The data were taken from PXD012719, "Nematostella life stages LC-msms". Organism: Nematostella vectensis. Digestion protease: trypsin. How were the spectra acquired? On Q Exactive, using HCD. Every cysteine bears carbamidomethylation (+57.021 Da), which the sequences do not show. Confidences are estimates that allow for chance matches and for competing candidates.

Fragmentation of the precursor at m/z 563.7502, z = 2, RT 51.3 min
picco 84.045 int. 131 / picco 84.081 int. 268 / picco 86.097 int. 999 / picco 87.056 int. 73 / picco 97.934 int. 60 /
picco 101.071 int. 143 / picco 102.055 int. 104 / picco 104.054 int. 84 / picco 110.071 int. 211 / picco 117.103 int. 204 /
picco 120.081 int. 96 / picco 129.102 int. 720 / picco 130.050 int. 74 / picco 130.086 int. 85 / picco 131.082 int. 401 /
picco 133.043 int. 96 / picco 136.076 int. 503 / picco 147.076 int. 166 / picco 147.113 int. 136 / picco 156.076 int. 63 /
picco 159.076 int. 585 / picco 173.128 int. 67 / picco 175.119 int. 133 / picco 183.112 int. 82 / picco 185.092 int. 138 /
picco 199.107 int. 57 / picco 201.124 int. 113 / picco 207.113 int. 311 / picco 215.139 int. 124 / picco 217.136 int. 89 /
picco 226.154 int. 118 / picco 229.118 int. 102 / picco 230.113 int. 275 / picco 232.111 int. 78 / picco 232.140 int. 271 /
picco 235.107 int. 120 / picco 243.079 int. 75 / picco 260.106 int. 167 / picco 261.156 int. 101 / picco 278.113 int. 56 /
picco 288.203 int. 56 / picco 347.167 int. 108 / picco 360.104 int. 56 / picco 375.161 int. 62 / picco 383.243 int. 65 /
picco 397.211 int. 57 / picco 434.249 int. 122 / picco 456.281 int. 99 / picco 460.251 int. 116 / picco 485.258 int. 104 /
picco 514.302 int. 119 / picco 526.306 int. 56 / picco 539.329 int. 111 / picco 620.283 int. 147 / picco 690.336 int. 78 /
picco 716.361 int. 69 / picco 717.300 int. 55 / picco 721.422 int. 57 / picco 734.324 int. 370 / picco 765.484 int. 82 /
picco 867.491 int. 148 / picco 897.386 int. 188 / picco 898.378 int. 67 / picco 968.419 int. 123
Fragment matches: 86.097 -> imm L/I; 87.056 -> imm N; 131.082 -> a2; 133.043 -> imm C(cam); 136.076 -> imm Y; 159.076 -> b2; 175.119 -> y1; 201.124 -> internal-LD-CO; 207.113 -> internal-AY-CO; 229.118 -> internal-LD; 230.113 -> b3; 232.140 -> y2; 235.107 -> internal-AY; 278.113 -> internal-YN; 347.167 -> y3; 375.161 -> b4-H2O; 460.251 -> y4; 620.283 -> y5; 717.300 -> y6-NH3; 734.324 -> y6; 897.386 -> y7; 968.419 -> y8
Best hit: SAAYNCLDGR
Est. probability: 99%
Lower-ranked matches: none in contention
Mods: only the fixed ones
Molecular formula: C45H71N15O17S
Theoretical neutral mass: 1125.4873 Da
Share of listed intensity explained: 51%
Bond coverage: 8 of 9
Species: Nematostella vectensis
Residues the ladder does not order: S1-A2